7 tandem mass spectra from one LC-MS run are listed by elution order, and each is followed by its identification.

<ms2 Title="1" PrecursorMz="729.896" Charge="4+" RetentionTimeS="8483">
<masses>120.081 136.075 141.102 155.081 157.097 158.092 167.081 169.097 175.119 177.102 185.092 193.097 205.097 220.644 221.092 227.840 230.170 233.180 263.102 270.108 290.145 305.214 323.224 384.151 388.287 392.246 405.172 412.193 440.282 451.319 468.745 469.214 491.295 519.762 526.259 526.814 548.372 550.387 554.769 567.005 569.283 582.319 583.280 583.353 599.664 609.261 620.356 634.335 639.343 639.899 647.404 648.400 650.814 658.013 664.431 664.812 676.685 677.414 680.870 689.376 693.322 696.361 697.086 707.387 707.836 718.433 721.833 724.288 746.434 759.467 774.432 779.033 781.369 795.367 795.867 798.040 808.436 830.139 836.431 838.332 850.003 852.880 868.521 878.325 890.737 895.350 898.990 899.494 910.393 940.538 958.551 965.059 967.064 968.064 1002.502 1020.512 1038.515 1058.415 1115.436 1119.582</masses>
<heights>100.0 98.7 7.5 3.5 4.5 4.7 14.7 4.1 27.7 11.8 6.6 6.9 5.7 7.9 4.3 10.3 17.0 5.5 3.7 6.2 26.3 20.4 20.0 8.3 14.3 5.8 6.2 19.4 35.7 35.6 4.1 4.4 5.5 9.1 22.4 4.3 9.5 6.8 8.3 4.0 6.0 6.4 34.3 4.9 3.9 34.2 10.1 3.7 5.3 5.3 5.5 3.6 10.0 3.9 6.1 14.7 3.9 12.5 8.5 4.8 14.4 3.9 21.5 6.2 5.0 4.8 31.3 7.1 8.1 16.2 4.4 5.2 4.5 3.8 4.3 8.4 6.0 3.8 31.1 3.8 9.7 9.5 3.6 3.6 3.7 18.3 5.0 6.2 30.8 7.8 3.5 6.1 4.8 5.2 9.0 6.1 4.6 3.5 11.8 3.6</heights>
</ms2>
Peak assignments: 451.319 y1 +K[+304.2071], 677.414 y3 +PE, 1038.515 y6 +PPS[+79.9663], 519.762 y6++, 898.990 y11++, 599.664 y11+++, 392.246 b1 +[+304.2071]-S, 620.356 b3 +LD, 707.387 b4 +S, 836.431 b5 +E, 1020.512 b7 +PS, 1119.582 b8 +V, 746.434 y4-H3PO4, 940.538 y6-H3PO4, 850.003 y11-H3PO4++, 689.376 b4-H2O, 1002.502 b7-H2O, 808.436 a5, 305.214 whole tag, 899.494 y11++ iso1
Candidate: [+304.2071]-SLDSEPSVPSAAK[+304.2071]PPS[+79.9663]PEK[+304.2071] via the M+1 peak (90%)
Protein's organism: Homo sapiens

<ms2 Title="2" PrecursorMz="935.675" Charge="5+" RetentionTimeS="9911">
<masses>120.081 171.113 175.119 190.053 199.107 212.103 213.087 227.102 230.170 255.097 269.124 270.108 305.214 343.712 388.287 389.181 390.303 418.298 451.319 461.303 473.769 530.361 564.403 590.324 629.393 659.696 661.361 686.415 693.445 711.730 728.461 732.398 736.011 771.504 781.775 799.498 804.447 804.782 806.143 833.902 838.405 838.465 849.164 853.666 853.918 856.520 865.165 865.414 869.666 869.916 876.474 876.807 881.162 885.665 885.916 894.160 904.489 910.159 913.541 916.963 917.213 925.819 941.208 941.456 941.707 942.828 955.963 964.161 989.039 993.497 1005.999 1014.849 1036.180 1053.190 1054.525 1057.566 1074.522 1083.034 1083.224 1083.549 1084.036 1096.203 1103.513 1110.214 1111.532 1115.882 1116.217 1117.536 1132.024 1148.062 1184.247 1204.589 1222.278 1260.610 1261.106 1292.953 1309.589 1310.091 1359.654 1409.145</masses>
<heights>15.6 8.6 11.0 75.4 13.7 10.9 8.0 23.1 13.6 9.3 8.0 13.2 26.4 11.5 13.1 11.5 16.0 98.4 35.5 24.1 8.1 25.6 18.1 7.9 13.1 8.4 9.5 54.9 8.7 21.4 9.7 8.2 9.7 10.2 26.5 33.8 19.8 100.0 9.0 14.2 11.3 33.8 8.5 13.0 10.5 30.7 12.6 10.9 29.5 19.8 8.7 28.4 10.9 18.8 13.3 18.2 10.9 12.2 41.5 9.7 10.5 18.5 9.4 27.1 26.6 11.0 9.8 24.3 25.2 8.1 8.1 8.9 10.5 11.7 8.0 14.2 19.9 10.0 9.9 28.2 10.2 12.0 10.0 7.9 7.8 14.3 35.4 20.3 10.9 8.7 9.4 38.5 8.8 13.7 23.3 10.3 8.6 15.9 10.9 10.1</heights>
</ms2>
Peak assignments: 175.119 y1 +R, 590.324 y6, 661.361 y7 +A, 732.398 y8 +A, 993.497 y11 +SSS, 1204.589 y13 +PN, 1103.513 y21++, 736.011 y21+++, 1132.024 y22++ +G, 1309.589 y25++ +PEE, 1115.882 y29+++, 418.298 b1 +[+304.2071]-L, 629.393 b3 +PN, 686.415 b4 +G, 799.498 b5 +L, 856.520 b6 +G, 913.541 b7 +G, 1005.999 y20-H3PO4++, 1054.525 y21-H3PO4++, 1083.034 y22-H3PO4++, 1260.610 y25-H3PO4++, 1359.654 y27-H3PO4++, 390.303 a1, 771.504 a5, 212.103 internal GGP, 269.124 internal PNG, 270.108 internal GPN[+0.9840], 728.461 internal PK[+304.2071]PT, 120.081 immonium F, 305.214 whole tag, 1116.217 y29+++ iso1, 1261.106 y25-H3PO4++ iso1, 1310.091 y25++ iso1
Candidate: [+304.2071]-LPNGLGGPN[+0.9840]GFPK[+304.2071]PTPEEGPPELNRQS[+79.9663]PNSSSAAASVASR (85%)
Protein's organism: Homo sapiens

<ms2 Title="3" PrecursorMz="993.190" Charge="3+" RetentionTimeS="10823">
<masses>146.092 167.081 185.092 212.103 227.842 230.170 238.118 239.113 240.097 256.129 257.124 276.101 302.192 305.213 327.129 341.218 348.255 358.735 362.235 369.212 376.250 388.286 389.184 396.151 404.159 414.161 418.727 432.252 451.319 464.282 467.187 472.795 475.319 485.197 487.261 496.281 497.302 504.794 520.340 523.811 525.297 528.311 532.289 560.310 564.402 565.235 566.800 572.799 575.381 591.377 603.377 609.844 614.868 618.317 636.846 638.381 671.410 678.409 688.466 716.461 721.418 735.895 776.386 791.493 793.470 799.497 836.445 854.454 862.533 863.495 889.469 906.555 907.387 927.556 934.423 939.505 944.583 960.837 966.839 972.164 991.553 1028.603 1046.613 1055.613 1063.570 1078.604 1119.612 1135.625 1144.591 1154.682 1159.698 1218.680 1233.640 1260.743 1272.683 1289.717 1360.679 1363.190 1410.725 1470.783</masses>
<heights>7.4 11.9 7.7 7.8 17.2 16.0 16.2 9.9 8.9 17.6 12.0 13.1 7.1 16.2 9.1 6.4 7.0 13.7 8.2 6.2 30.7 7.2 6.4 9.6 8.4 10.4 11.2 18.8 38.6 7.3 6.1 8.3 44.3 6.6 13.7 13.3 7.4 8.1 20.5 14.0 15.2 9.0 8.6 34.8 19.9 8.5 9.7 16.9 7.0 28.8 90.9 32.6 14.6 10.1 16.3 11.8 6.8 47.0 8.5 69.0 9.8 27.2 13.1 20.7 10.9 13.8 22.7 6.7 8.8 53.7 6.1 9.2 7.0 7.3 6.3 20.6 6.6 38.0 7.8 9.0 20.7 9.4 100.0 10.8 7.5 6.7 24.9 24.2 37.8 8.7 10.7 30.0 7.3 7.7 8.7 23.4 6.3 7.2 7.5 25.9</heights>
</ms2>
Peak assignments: 451.319 y1 +K[+304.2071], 618.317 y2 +S[+79.9663], 776.386 y4 +SA, 889.469 y5 +L, 1144.591 y8 +PSA, 572.799 y8++, 376.250 b1 +[+304.2071]-A, 475.319 b2 +V, 603.377 b3 +Q, 716.461 b4 +L, 863.495 b5 +M[+15.9949], 991.553 b6 +Q, 1119.612 b7 +Q, 1218.680 b8 +V, 1289.717 b9 +A, 520.340 y2-H3PO4, 591.377 y3-H3PO4, 678.409 y4-H3PO4, 791.493 y5-H3PO4, 862.533 y6-H3PO4, 1046.613 y8-H3PO4, 523.811 y8-H3PO4++, 1159.698 y9-H3PO4, 1260.743 y10-H3PO4, 799.497 b5-CH4SO, 927.556 b6-CH4SO, 1055.613 b7-CH4SO, 1154.682 b8-CH4SO, 1272.683 b9-NH3, 348.255 a1, 575.381 a3, 688.466 a4, 167.081 internal PS-H2O, 185.092 internal PS, 238.118 internal PSA-H2O, 256.129 internal PSA, 257.124 internal QQ, 276.101 internal M[+15.9949]Q, 341.218 internal VQL, 369.212 internal LPSA, 389.184 internal QLM[+15.9949], 404.159 internal M[+15.9949]QQ, 305.213 whole tag
Candidate: [+304.2071]-AVQLM[+15.9949]QQVASN[+0.9840]GATLPSALSAS[+79.9663]K[+304.2071] (90%)
Protein's organism: Homo sapiens

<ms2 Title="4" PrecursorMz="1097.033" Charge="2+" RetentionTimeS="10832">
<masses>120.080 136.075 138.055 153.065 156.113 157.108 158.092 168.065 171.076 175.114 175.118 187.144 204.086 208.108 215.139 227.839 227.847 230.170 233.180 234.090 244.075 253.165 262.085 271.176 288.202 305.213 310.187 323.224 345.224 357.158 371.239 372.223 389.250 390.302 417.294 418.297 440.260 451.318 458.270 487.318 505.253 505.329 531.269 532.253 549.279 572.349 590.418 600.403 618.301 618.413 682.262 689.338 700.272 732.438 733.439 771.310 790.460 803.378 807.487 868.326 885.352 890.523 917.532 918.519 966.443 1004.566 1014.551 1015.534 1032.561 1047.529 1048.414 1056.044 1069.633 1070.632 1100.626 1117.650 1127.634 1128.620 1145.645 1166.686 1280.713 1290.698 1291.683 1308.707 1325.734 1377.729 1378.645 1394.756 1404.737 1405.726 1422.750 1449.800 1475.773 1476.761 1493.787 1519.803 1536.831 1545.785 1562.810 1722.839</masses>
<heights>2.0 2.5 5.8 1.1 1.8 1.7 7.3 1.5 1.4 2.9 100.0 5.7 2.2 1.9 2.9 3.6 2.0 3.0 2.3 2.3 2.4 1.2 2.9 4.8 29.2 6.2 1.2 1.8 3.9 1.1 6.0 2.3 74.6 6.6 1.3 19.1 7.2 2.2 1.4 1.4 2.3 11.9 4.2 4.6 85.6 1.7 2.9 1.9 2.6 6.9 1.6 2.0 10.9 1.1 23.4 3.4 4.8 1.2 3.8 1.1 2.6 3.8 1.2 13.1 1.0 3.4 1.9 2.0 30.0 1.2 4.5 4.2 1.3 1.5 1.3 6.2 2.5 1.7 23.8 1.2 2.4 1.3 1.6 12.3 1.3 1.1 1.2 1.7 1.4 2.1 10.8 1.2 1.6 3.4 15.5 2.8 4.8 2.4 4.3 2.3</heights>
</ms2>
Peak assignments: 175.118 y1 +R, 288.202 y2 +L, 389.250 y3 +T, 549.279 y4 +C[+57.0215], 700.272 y5 +C[+47.9847], 771.310 y6 +A, 885.352 y7 +N, 1048.414 y8 +Y, 418.297 b1 +[+304.2071]-L, 505.329 b2 +S, 618.413 b3 +L, 733.439 b4 +D, 790.460 b5 +G, 918.519 b6 +Q, 1032.561 b7 +N, 1145.645 b8 +I, 1308.707 b9 +Y, 1422.750 b10 +N, 1493.787 b11 +A, 157.108 y1-H2O, 158.092 y1-NH3, 271.176 y2-NH3, 371.239 y3-H2O, 372.223 y3-NH3, 531.269 y4-H2O, 532.253 y4-NH3, 682.262 y5-H2O, 868.326 y7-NH3, 487.318 b2-H2O, 600.403 b3-H2O, 1014.551 b7-H2O, 1015.534 b7-NH3, 1127.634 b8-H2O, 1128.620 b8-NH3, 1290.698 b9-H2O, 1291.683 b9-NH3, 1404.737 b10-H2O, 1405.726 b10-NH3, 1475.773 b11-H2O, 1476.761 b11-NH3, 390.302 a1, 590.418 a3, 890.523 a6, 1004.566 a7, 1117.650 a8, 1280.713 a9, 1394.756 a10, 187.144 internal TL-CO, 215.139 internal TL, 234.090 internal C[+57.0215]T-CO, 244.075 internal C[+57.0215]T-H2O, 262.085 internal C[+57.0215]T, 136.075 immonium Y, 305.213 whole tag
Candidate: [+304.2071]-LSLDGQNIYNAC[+47.9847]C[+57.0215]TLR (90%)
Protein's organism: Homo sapiens

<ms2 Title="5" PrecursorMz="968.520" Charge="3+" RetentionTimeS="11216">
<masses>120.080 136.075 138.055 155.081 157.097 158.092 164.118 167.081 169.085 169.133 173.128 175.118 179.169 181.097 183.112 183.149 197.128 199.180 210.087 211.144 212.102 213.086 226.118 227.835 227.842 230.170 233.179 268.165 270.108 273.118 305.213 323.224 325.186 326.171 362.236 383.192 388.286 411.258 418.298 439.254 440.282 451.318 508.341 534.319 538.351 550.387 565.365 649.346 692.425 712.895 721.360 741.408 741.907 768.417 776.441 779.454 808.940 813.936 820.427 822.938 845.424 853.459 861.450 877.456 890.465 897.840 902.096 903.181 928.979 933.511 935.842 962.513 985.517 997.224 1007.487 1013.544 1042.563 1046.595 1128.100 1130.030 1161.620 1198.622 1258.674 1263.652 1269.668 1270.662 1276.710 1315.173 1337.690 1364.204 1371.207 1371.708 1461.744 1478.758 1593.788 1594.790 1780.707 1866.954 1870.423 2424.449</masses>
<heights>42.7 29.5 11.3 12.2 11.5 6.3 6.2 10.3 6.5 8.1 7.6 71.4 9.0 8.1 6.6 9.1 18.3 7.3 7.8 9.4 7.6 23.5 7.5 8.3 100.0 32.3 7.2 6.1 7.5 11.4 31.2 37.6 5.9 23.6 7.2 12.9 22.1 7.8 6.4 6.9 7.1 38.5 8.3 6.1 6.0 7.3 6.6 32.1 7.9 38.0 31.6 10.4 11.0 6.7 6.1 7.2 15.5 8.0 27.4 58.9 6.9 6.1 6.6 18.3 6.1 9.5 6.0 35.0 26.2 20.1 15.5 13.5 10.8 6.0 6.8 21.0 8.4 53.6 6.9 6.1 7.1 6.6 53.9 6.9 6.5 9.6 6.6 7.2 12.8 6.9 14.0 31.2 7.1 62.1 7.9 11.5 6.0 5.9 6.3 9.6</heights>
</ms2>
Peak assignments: 175.118 y1 +R, 721.360 y7, 820.427 y8 +V, 933.511 y9 +I, 1046.595 y10 +L, 1161.620 y11 +D, 1258.674 y12 +P, 1478.758 y14 +GY, 1593.788 y15 +N[+0.9840], 1013.544 y16++ +K[+304.2071], 362.236 b1 +[+304.2071]-G, 534.319 b3 +AT, 649.346 b4 +D, 877.456 b6 +ID, 712.895 b8++ +K[+304.2071]N[+0.9840], 741.408 b9++ +G, 822.938 b10++ +Y, 928.979 b12++ +PD, 985.517 b13++ +L, 158.092 y1-NH3, 273.118 y2-NH3, 1461.744 y14-NH3, 813.936 b10-H2O++, 962.513 precursor-NH3+++, 157.097 internal VG, 213.086 internal PD, 326.171 internal PDL, 439.254 internal PDLI, 768.417 internal K[+304.2071]N[+0.9840]GY, 776.441 internal DIDK[+304.2071], 120.080 immonium F, 136.075 immonium Y, 305.213 whole tag, 741.907 b9++ iso1, 1594.790 y15 iso1
Candidate: [+304.2071]-GATDIDK[+304.2071]N[+0.9840]GYPDLIVGAFGVDR via the M+1 peak (90%)
Protein's organism: Homo sapiens

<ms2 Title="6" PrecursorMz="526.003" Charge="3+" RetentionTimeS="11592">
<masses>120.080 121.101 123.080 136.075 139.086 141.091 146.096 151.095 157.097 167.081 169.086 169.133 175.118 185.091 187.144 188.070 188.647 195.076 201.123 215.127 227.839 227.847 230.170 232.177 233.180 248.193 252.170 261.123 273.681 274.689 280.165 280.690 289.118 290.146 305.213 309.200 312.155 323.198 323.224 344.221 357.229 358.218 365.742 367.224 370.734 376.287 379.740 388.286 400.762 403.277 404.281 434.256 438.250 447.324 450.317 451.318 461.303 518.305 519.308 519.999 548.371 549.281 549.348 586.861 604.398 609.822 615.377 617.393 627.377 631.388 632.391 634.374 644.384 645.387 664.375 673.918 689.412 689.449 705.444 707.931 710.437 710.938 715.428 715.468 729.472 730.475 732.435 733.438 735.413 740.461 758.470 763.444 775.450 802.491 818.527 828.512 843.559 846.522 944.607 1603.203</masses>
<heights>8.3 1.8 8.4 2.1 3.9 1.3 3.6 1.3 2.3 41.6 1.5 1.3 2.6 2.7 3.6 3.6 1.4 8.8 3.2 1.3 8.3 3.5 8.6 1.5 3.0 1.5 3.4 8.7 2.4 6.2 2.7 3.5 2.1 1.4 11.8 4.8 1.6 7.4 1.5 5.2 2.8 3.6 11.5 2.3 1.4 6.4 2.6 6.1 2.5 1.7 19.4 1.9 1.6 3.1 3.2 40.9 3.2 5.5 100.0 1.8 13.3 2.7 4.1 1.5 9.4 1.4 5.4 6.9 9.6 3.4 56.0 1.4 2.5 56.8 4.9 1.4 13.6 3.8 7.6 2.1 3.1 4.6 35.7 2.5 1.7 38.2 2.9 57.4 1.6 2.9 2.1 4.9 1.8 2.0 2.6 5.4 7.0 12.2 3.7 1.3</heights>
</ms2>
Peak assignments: 451.318 y1 +K[+304.2071], 548.371 y2 +P, 274.689 y2++, 617.393 y3 +S[-18.0106], 309.200 y3++, 730.475 y4 +L, 365.742 y4++, 843.559 y5 +L, 944.607 y6 +T, 586.861 y8++ +DL, 404.281 b1 +[+304.2071]-V, 519.308 b2 +D, 632.391 b3 +L, 733.438 b4 +T, 846.522 b5 +L, 357.229 y4-NH3++, 715.428 b4-H2O, 828.512 b5-H2O, 376.287 a1, 604.398 a3, 705.444 a4, 818.527 a5, 519.999 precursor-H2O+++, 139.086 internal S[-18.0106]P-CO, 167.081 internal S[-18.0106]P, 280.165 internal LS[-18.0106]P, 305.213 whole tag
Candidate: [+304.2071]-VDLTLLS[-18.0106]PK[+304.2071] (90%)
Protein's organism: Homo sapiens

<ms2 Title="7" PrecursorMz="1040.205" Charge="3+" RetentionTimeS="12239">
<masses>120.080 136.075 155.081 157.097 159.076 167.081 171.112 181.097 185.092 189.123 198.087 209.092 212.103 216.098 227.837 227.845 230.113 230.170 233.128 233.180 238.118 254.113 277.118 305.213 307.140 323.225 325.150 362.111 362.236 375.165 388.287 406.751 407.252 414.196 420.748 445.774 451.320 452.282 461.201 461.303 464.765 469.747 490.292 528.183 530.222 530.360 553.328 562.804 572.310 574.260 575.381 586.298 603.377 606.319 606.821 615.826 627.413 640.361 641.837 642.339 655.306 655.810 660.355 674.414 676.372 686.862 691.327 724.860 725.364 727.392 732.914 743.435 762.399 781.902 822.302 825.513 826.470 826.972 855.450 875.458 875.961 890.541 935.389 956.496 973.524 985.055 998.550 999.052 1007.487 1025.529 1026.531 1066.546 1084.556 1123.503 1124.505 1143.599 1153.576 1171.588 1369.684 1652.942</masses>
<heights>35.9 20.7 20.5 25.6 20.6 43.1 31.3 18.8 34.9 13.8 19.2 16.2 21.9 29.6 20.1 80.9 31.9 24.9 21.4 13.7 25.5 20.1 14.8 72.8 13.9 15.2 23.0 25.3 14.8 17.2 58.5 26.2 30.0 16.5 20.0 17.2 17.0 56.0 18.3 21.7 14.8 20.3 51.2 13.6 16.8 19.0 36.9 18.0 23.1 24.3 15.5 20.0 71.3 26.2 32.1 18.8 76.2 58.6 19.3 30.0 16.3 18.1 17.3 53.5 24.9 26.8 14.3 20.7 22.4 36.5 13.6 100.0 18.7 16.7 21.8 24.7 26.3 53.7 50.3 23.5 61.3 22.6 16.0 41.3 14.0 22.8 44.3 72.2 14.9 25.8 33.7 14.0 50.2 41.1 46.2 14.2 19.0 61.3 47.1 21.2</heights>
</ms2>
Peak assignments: 189.123 y2 +GL, 762.399 y7, 1123.503 y10 +PPS[+79.9663], 875.458 y13++ +PPK[+304.2071], 452.282 b1 +[+304.2071]-F, 553.328 b2 +T, 640.361 b3 +S, 727.392 b4 +S, 855.450 b5 +Q, 956.496 b6 +T, 1084.556 b7 +Q, 1171.588 b8 +S, 1369.684 b10 +PT, 998.550 b13++ +PPK[+304.2071], 171.112 y2-H2O, 1025.529 y10-H3PO4, 826.470 y13-H3PO4++, 1066.546 b7-H2O, 1153.576 b8-H2O, 1143.599 a8, 362.111 internal PPS[+79.9663], 414.196 internal TQSP, 461.201 internal PSFE, 627.413 internal PPK[+304.2071], 825.513 internal PTPPK[+304.2071], 120.080 immonium F, 305.213 whole tag, 999.052 b13++ iso1, 1124.505 y10 iso1
Candidate: [+304.2071]-FTSSQTQSPTPPK[+304.2071]PPS[+79.9663]PSFELGL (95%)
Protein's organism: Homo sapiens; Specificity: one end was not made by the enzyme

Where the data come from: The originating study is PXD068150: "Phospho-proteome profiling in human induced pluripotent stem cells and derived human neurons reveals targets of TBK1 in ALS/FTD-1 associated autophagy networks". The sample analysed here came from Homo sapiens. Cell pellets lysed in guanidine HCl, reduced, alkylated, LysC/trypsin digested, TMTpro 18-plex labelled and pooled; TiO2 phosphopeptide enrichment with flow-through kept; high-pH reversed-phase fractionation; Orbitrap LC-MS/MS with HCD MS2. Conditions of this sample: method: TMTpro 18-plex, Orbitrap HCD MS2. The peptides come from proteins digested with trypsin. Fragmentation | HCD.